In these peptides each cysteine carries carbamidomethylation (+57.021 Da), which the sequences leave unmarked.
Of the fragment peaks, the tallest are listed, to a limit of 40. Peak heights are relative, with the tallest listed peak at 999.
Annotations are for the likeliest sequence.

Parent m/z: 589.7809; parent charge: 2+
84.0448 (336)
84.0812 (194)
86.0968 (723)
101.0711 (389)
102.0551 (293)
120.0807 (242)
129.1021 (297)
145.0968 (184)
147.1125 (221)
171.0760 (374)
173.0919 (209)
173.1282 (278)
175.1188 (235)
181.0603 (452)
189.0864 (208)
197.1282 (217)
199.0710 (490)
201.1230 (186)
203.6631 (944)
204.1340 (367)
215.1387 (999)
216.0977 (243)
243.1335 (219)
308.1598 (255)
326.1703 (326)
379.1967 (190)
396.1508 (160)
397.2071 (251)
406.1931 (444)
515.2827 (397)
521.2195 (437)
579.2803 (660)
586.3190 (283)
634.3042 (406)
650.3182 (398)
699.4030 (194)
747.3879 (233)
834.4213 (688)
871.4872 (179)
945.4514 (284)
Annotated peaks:
y1	147.11
y2	204.13
y4	406.19
y5	521.22
y6	634.30
y7	747.39
y8	834.42
y1-H2O	129.10
y9-NH3	945.45
b2-H2O	199.07
a1	102.06
a2	189.09
imm. Q-NH3	84.04
imm. K-NH3	84.08
imm. L/I	86.10
imm. Q	101.07
Peptide matches:
1. (+42.01)-SSQSLLDSDGK (moderate, 80%)

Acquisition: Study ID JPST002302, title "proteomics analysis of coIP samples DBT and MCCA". Sample species: Mus musculus. Conditions of this sample: treatment: IgG control pull-down. Digestion enzyme: trypsin. Mass spectrometer Q Exactive, fragmentation HCD.